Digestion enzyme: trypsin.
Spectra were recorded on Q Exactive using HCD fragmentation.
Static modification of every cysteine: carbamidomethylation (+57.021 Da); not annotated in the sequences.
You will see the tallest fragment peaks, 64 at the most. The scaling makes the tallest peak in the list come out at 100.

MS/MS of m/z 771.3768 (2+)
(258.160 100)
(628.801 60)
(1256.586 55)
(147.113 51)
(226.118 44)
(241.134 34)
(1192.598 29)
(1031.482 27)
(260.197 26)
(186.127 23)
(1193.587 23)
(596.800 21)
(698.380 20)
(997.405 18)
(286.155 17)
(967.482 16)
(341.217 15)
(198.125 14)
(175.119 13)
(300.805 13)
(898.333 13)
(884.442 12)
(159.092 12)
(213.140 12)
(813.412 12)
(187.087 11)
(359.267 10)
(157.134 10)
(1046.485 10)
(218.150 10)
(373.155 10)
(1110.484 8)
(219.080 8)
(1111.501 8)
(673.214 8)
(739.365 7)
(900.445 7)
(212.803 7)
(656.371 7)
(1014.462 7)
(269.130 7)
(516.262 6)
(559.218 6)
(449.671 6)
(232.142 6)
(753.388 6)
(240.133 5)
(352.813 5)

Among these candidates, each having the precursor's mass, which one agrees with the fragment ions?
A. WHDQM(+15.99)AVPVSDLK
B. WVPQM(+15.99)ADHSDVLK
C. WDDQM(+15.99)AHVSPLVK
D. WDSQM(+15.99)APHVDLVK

Choice B (WVPQM(+15.99)ADHSDVLK). Per candidate, the matched b and y ions number 2 for A, 10 for B, 2 for C and 2 for D.

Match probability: 99%
Peak identities:
147.113  y1
159.092  immonium W
198.125  internal PQ-CO
219.080  internal M(+15.99)A
226.118  internal PQ
258.160  a2
260.197  y2
286.155  b2
359.267  y3
373.155  internal PQM(+15.99)
559.218  internal PQM(+15.99)AD
596.800  y11-CH4SO^2+
628.801  y11^2+
698.380  y6
813.412  y7
884.442  y8
967.482  y9-CH4SO
1014.462  y9-NH3
1031.482  y9
1192.598  y11-CH4SO
1256.586  y11